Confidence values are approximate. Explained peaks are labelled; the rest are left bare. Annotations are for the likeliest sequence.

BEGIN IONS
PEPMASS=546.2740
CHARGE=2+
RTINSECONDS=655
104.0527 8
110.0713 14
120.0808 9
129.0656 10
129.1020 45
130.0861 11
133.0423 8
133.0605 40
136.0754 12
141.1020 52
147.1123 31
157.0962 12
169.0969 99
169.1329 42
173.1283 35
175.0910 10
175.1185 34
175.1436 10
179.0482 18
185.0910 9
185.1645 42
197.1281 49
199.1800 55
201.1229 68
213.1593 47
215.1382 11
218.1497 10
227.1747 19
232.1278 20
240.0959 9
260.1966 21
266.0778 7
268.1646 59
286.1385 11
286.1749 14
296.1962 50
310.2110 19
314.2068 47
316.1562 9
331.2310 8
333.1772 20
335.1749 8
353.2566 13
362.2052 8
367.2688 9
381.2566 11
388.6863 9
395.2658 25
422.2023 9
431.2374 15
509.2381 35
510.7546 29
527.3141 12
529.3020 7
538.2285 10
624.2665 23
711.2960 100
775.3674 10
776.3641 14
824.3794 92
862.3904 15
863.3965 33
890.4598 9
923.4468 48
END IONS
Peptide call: not identified

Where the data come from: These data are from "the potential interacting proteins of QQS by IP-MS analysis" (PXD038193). The analysed material came from Arabidopsis thaliana. Conditions of this sample: material: anthers; time: flower stage 12-15; genotype: QQS overexpression (35S:QQS-Flag); extract: anti-FLAG immunoprecipitation. Digest: trypsin. Peptides were fragmented with HCD and the spectra were recorded on LTQ.